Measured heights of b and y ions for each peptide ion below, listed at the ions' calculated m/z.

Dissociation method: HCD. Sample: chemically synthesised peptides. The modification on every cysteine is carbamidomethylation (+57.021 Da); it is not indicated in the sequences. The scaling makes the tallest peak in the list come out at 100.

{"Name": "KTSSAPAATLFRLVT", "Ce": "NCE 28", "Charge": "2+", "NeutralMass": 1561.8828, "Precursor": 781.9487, "mz_values": [230.150, 317.182, 404.214, 475.251, 488.319, 544.827, 572.304, 616.343, 635.388, 643.341, 672.885, 714.378, 717.901, 722.420, 748.472, 815.426, 849.519, 920.556, 928.510, 991.594, 1075.578, 1088.646, 1159.683, 1246.715, 1333.747, 1434.795], "intensity_values": [11, 4, 4, 48, 3, 5, 2, 5, 5, 3, 9, 5, 2, 51, 5, 2, 10, 7, 2, 6, 1, 100, 10, 8, 23, 17], "assignment": ["b2", "b3", "b4", "b5", "y4", "y10++", "b6", "b12++", "y5", "b7", "b13++", "b8", "y14++", "b14++", "y6", "b9", "y7", "y8", "b10", "y9", "b11", "y10", "y11", "y12", "y13", "y14"]}

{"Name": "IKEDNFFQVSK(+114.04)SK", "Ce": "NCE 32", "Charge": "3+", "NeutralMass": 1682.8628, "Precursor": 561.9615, "mz_values": [147.113, 234.145, 242.186, 282.161, 331.695, 371.229, 374.187, 395.725, 447.721, 469.259, 476.283, 486.256, 511.751, 563.315, 600.299, 662.383, 747.367, 785.897, 790.442, 894.436, 937.510, 1022.494], "intensity_values": [3, 13, 5, 1, 2, 2, 3, 1, 2, 2, 22, 5, 2, 100, 13, 80, 46, 4, 30, 14, 7, 10], "assignment": ["y1", "y2", "b2", "y4++", "y5++", "b3", "b6++", "y6++", "b7++", "y7++", "y3", "b4", "b8++", "y4", "b5", "y5", "b6", "y12++", "y6", "b7", "y7", "b8"]}

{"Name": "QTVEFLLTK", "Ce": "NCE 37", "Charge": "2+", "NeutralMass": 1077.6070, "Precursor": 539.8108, "mz_values": [147.113, 230.114, 248.160, 329.182, 361.245, 474.329, 621.397, 750.440, 849.508, 950.556], "intensity_values": [47, 10, 100, 1, 55, 31, 47, 45, 21, 5], "assignment": ["y1", "b2", "y2", "b3", "y3", "y4", "y5", "y6", "y7", "y8"]}

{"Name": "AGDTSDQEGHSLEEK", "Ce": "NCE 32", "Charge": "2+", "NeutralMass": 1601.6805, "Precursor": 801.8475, "mz_values": [129.066, 147.113, 244.093, 276.155, 345.140, 405.198, 432.173, 518.282, 528.751, 543.210, 547.199, 586.265, 605.314, 629.781, 664.273, 675.258, 680.305, 737.818, 742.373, 766.329, 799.394, 804.301, 861.322, 928.437, 998.381, 1056.496, 1085.413, 1171.523, 1198.497, 1258.555, 1327.540, 1359.602, 1456.582, 1474.629], "intensity_values": [21, 55, 69, 90, 48, 38, 17, 31, 5, 3, 25, 14, 76, 32, 4, 8, 52, 19, 34, 30, 100, 12, 5, 57, 22, 31, 21, 57, 13, 61, 32, 7, 12, 6], "assignment": ["b2", "y1", "b3", "y2", "b4", "y3", "b5", "y4", "y9++", "b11++", "b6", "y10++", "y5", "y11++", "b13++", "b7", "y12++", "y13++", "y6", "y14++", "y7", "b8", "b9", "y8", "b10", "y9", "b11", "y10", "b12", "y11", "b13", "y12", "b14", "y13"]}

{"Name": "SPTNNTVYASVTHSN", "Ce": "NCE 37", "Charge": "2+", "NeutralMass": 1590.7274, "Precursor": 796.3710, "mz_values": [133.061, 185.092, 220.093, 286.140, 357.152, 400.183, 458.199, 514.226, 557.268, 615.273, 644.300, 714.342, 715.337, 878.400, 977.469, 1078.516, 1192.559, 1306.602], "intensity_values": [9, 57, 14, 21, 100, 16, 67, 13, 19, 11, 34, 6, 29, 43, 14, 9, 6, 5], "assignment": ["y1", "b2", "y2", "b3", "y3", "b4", "y4", "b5", "y5", "b6", "y6", "b7", "y7", "y8", "y9", "y10", "y11", "y12"]}

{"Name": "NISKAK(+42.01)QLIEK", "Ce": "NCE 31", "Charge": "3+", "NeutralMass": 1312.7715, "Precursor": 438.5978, "mz_values": [147.113, 228.134, 276.155, 389.239, 500.314, 502.324, 543.830, 600.372, 630.382, 800.488, 871.525], "intensity_values": [38, 13, 24, 26, 23, 24, 100, 3, 12, 14, 53], "assignment": ["y1", "b2", "y2", "y3", "y8++", "y4", "y9++", "y10++", "y5", "y6", "y7"]}

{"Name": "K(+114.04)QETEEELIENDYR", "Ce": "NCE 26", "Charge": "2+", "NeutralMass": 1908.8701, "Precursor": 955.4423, "mz_values": [175.119, 338.182, 371.204, 453.209, 500.246, 567.252, 601.294, 696.295, 730.337, 809.379, 859.379, 922.463, 988.422, 1051.505, 1101.506, 1180.548, 1214.590, 1309.591, 1343.633, 1410.638, 1539.681, 1572.702, 1667.740], "intensity_values": [12, 80, 51, 12, 49, 32, 18, 100, 24, 52, 18, 44, 30, 38, 36, 44, 54, 36, 18, 58, 78, 15, 10], "assignment": ["y1", "y2", "b2", "y3", "b3", "y4", "b4", "y5", "b5", "y6", "b6", "y7", "b7", "y8", "b8", "y9", "b9", "y10", "b10", "y11", "y12", "b12", "y13"]}

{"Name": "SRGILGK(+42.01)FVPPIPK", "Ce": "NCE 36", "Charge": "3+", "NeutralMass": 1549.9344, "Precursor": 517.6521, "mz_values": [147.113, 244.140, 244.166, 276.181, 301.162, 357.250, 377.732, 414.246, 451.266, 454.302, 527.330, 551.355, 584.352, 650.424, 754.457, 797.492, 901.525, 1000.594], "intensity_values": [4, 2, 38, 14, 2, 2, 9, 5, 1, 10, 7, 100, 9, 8, 30, 7, 17, 4], "assignment": ["y1", "b2", "y2", "y5++", "b3", "y3", "b7++", "b4", "b8++", "y4", "b5", "y5", "b6", "y6", "b7", "y7", "b8", "b9"]}

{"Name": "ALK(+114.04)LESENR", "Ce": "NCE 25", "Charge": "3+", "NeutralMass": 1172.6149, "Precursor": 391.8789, "mz_values": [175.119, 185.128, 214.137, 253.122, 289.162, 374.185, 418.204, 427.266, 495.254, 505.237, 540.350, 551.796, 634.279, 669.393, 747.363], "intensity_values": [5, 15, 5, 7, 25, 1, 18, 29, 35, 100, 9, 5, 48, 2, 22], "assignment": ["y1", "b2", "b3++", "y4++", "y2", "y6++", "y3", "b3", "y7++", "y4", "b4", "y8++", "y5", "b5", "y6"]}

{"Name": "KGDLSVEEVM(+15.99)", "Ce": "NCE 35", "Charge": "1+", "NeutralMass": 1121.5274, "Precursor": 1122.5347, "mz_values": [166.053, 186.124, 265.122, 301.151, 394.164, 414.235, 501.267, 523.207, 600.335, 622.275, 709.307, 729.378, 822.391, 858.420, 957.489], "intensity_values": [28, 6, 25, 43, 4, 44, 43, 6, 82, 4, 4, 67, 10, 100, 77], "assignment": ["y1", "b2", "y2", "b3", "y3", "b4", "b5", "y4", "b6", "y5", "y6", "b7", "y7", "b8", "b9"]}

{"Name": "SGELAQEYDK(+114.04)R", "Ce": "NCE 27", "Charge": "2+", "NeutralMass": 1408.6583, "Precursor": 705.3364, "mz_values": [145.061, 175.119, 274.103, 387.187, 417.257, 458.225, 476.728, 512.246, 532.284, 568.788, 586.283, 633.310, 661.820, 695.347, 715.326, 824.390, 878.389, 952.448, 993.416, 1023.485, 1136.569, 1235.554], "intensity_values": [11, 9, 79, 32, 44, 29, 6, 8, 18, 21, 10, 5, 4, 47, 11, 71, 3, 96, 7, 100, 15, 2], "assignment": ["b2", "y1", "b3", "b4", "y2", "b5", "y6++", "y7++", "y3", "y8++", "b6", "y9++", "y10++", "y4", "b7", "y5", "b8", "y6", "b9", "y7", "y8", "b10"]}